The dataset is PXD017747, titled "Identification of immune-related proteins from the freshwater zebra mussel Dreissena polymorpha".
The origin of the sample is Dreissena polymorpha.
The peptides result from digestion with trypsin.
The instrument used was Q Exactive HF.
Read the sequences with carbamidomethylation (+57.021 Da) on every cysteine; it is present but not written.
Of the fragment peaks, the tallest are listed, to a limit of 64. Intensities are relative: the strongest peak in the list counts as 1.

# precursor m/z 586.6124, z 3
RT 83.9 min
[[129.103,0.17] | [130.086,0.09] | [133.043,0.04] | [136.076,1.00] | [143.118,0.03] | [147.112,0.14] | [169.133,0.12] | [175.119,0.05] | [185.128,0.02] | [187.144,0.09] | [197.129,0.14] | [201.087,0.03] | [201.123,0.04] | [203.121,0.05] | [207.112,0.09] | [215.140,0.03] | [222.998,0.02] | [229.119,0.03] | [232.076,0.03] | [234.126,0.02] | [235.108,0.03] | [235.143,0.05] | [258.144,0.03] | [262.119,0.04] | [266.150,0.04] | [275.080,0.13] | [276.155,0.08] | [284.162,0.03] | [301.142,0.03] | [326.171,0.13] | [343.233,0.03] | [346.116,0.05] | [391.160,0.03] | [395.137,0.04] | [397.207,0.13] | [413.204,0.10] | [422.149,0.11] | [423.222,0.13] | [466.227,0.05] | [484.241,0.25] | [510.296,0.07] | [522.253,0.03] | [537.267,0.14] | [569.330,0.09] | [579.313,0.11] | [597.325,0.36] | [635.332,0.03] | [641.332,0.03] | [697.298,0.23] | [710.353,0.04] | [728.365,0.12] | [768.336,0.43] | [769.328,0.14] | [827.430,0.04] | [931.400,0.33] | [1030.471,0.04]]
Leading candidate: PVEKLMEYACNFEK
Estimated probability: 99%
PTMs: only the fixed ones
Chemical formula: C78H120N18O24S2
Calculated mass: 1756.8164 Da
Mass error: -0.6 ppm
Intensity explained: 65%
Protein: NTR domain-containing protein (DPMN_186243, A0A9D4I807)
Protein positions: 149-162
Precursor neutral mass: 1756.815 Da
Order taken from the database: P1-V2, K4-E7
Identified fragments:
mz,ion
136.076,imm Y
768.336,y6
931.400,y7
697.298,y5
129.103,y1-18
147.112,y1
197.129,b2
537.267,y4
326.171,b3
275.080,CN internal
423.222,y3
169.133,a2
422.149,CNF internal
130.086,y1-17
207.112,YA-28 internal
276.155,y2
346.116,ACN internal
827.430,b7
201.123,VE-28 internal
262.119,NF internal
133.043,imm C(cam)
395.137,YAC internal
258.144,y2-18
235.108,YA internal
232.076,AC internal
229.119,VE internal
391.160,NFE internal
234.126,NF-28 internal